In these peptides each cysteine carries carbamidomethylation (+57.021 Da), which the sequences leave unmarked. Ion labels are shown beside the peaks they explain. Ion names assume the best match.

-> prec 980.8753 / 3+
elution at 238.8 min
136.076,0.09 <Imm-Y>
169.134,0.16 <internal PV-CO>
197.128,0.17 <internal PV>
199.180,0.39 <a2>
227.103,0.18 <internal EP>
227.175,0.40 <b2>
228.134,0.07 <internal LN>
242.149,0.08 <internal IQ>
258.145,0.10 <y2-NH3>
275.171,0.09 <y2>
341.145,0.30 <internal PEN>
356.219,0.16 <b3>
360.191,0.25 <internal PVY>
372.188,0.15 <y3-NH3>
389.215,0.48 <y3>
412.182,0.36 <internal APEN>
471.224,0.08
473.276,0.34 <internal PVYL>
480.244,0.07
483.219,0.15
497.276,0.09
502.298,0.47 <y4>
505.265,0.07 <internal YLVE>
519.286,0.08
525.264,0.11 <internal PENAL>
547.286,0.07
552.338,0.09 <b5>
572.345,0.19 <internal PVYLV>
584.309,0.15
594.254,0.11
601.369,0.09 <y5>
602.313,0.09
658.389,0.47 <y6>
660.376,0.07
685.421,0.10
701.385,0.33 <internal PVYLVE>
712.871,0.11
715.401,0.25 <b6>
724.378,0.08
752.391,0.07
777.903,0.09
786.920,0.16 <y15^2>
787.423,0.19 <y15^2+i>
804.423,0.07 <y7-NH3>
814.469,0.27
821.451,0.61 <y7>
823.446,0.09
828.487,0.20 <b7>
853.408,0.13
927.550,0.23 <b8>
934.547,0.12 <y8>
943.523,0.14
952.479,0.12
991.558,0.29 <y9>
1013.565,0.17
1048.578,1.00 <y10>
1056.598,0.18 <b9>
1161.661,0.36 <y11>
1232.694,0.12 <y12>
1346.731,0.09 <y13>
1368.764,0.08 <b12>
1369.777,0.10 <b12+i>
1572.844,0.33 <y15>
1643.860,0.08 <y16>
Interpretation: LLEPVYLVEIQAPENALGGIYGVLNQK
Probability correct: 99%
Monoisotopic mass: 2939.6008 Da | Precursor mass error: +1.1 ppm | Share of listed intensity explained: 81% | Bond coverage: 21 of 26 | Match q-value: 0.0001 | Measured neutral mass: 2939.604 Da | Stretches of unproven order: P4-V5, I10-Q11, P13-E14, Q26-K27

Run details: Proteins were subjected to digestion with trypsin. Source instrument: Q Exactive.